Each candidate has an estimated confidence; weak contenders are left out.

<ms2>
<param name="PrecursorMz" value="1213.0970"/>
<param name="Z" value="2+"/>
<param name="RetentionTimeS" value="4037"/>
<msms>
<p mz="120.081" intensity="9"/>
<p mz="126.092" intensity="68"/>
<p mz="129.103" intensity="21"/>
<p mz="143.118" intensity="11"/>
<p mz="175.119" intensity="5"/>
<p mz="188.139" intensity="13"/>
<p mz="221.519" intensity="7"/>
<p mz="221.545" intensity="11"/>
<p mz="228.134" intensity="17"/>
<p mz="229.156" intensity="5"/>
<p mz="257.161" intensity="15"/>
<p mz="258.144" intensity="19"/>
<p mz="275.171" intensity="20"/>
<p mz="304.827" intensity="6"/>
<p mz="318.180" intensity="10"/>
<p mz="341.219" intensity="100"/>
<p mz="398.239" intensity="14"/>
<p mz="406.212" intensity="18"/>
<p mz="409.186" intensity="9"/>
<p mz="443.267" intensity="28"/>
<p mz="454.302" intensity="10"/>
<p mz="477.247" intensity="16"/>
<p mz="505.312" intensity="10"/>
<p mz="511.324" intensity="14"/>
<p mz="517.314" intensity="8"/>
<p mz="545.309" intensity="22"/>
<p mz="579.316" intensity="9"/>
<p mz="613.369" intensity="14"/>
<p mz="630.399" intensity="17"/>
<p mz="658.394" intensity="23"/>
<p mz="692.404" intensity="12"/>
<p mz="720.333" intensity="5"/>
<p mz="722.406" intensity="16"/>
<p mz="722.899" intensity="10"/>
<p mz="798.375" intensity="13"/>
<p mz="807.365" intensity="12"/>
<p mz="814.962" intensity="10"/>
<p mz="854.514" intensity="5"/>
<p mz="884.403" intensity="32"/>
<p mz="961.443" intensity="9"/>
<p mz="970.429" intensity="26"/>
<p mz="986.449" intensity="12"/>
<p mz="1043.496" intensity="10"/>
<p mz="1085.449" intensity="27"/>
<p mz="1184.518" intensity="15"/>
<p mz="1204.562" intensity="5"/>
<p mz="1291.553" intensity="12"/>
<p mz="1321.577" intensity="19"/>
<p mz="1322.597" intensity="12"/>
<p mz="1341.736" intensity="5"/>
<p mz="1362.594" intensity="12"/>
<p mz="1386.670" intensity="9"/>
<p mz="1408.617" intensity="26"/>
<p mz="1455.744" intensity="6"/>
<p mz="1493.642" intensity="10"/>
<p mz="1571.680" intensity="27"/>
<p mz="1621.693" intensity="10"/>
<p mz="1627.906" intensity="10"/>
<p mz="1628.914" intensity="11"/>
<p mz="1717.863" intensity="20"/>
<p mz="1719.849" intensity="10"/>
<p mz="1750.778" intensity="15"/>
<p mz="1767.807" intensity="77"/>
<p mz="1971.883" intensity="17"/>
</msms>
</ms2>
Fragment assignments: 120.081 imm(F), 129.103 y1-H2O, 257.161 y2-H2O, 258.144 y2-NH3, 275.171 y2, 318.180 int LGF, 341.219 b3, 406.212 y3, 454.302 b4, 477.247 y4, 511.324 b5, 630.399 a6, 658.394 b6, 720.333 y6, 807.365 y7, 854.514 b8, 884.403 y15(2+), 970.429 y8, 986.449 y17(2+), 1085.449 y9, 1184.518 y10, 1321.577 y11, 1408.617 y12, 1571.680 y13, 1750.778 y15-NH3, 1767.807 y15, 1971.883 y17
Best match: [+42.0106]-LGKLGFPVYSHVDYSNEAMQK, near certain, 98%
Modifications: acetylation on the N-terminus; Chemical formula: C110H165N27O33S; Calculated mass: 2424.1784 Da; Mass error: +0.4 ppm; Bond coverage: 15 of 20; Species: Homo sapiens

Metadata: The biological material was derived from Homo sapiens. Recorded for this sample: material: liver tissue; method: LC-MS/MS, Q Exactive HF. The enzyme used for digestion was trypsin. Fragmentation was carried out by HCD.